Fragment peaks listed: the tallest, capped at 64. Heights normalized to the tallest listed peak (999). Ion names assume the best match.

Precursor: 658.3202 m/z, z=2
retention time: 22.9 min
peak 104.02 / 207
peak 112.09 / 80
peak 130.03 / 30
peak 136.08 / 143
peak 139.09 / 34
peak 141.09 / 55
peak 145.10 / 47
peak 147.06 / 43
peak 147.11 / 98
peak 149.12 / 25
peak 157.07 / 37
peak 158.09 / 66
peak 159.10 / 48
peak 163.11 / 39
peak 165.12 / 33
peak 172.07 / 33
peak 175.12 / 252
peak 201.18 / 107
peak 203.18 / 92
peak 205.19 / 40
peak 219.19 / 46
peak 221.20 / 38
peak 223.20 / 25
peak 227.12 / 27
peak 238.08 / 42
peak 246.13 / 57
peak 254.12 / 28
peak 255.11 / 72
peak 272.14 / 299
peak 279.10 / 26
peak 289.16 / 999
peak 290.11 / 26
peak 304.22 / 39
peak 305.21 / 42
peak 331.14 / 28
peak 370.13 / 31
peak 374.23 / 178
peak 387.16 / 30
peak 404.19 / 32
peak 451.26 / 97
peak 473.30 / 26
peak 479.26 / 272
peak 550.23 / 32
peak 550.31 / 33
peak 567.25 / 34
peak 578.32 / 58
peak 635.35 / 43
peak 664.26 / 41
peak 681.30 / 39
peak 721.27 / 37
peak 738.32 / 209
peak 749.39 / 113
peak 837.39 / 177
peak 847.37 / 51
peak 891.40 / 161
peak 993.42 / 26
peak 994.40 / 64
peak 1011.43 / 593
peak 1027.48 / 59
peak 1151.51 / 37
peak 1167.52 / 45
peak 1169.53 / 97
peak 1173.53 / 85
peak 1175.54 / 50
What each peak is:
175.12: y1
289.16: y2
404.19: y3
567.25: y4
681.30: y5
738.32: y6
837.39: y7
479.26: b1
578.32: b2
635.35: b3
749.39: b4
1027.48: b6
158.09: y1-NH3
272.14: y2-NH3
387.16: y3-NH3
550.23: y4-NH3
664.26: y5-NH3
451.26: a1
172.07: internal-GN
279.10: internal-YD
112.09: R-NH3 immonium
136.08: Y immonium
Likeliest peptide: [+304.2054]-C[+71.0371]VGNYDNR (confidence 90%)
Monoisotopic mass: 1314.6293 Da
Precursor error: -2.7 ppm
Matched intensity: 52%
Measured neutral mass: 1314.626 Da
Order taken from the database: none

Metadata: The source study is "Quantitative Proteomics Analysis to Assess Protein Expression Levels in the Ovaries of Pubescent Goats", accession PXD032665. Origin (species): Capra hircus. The sample: strain: Anhui white goat; material: ovary; itraq mix: prepubertal and pubertal ovaries. Digestion: trypsin. Acquisition instrument: Q Exactive HF.